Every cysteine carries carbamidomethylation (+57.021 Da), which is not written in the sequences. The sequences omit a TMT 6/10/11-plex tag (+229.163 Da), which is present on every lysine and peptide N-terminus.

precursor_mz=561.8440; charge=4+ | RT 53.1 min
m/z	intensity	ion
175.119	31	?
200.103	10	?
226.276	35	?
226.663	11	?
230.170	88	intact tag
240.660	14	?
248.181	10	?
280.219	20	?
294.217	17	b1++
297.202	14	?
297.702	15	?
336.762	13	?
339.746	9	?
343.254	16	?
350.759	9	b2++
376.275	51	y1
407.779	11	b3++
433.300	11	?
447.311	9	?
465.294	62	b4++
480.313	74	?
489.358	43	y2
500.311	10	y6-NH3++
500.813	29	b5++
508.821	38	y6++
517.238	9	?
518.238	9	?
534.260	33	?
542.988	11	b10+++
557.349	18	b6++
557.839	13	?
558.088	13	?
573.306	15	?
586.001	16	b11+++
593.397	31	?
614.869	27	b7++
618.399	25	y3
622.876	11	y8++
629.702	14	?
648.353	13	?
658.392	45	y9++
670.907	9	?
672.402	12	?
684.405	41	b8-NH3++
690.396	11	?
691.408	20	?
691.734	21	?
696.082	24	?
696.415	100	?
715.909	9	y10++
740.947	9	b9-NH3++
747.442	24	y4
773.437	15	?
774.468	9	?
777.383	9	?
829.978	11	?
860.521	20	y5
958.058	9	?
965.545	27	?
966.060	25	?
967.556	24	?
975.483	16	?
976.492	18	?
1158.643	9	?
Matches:
#1 KLNDALDRLEELK, probability 0.99
Modified residues: only the fixed ones
Cleavages seen: 12 of 12
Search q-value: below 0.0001
Source protein: Microtubule-actin cross-linking factor 1, isoforms 6/7 (MACF1, O94854)
Observed mass: 2243.347 Da
Order not fixed by the main ion series: none

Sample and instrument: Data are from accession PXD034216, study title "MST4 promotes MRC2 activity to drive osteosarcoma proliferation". Sample origin: Homo sapiens. Sample conditions: strain: SaOS-2; material: osteosarcoma cells; tmt mix: MST4 overexpression and empty vector control, three replicates each. Peptides were generated by digestion with trypsin. Fragment spectra were generated by HCD and measured on Orbitrap Fusion.